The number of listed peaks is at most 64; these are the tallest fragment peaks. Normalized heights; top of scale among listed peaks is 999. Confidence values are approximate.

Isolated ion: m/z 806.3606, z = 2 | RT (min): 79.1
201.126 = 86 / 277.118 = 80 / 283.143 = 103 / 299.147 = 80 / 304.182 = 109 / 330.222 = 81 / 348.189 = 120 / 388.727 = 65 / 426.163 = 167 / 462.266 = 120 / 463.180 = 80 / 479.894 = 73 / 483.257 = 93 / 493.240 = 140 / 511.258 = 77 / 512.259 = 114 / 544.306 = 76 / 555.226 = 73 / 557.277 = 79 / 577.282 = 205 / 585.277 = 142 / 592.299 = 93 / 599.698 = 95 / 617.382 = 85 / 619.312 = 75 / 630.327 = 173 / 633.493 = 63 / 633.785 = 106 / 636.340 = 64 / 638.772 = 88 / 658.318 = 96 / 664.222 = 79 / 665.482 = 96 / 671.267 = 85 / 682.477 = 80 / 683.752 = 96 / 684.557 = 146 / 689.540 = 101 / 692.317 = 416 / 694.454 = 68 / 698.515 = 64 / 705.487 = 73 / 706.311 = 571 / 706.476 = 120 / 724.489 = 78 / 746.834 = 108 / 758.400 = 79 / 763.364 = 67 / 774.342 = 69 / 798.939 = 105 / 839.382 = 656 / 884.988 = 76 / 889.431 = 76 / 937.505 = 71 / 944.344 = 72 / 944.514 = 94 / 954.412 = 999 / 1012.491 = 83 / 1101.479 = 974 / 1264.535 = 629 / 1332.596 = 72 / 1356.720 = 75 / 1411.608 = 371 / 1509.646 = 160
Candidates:
#1 TVFYFDFDDSTVR: 99%
PTMs: none
Monoisotopic mass: 1610.7253 Da
Intensity explained: 61%
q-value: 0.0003
Order taken from the database: T1-V2, S10-R13
Assigned peaks:
* 201.126 = b2
* 348.189 = b3
* 426.163 = int(YFD)
* 462.266 = y4
* 483.257 = a4
* 493.240 = b4-H2O
* 511.258 = b4
* 557.277 = int(VFYF)
* 577.282 = y5
* 630.327 = a5
* 658.318 = b5
* 692.317 = y6
* 706.311 = y11(2+)
* 746.834 = y12-H2O(2+)
* 839.382 = y7
* 954.412 = y8
* 1101.479 = y9
* 1264.535 = y10
* 1411.608 = y11

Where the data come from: For digestion, trypsin was used. Measurements were performed with timsTOF Pro as the instrument.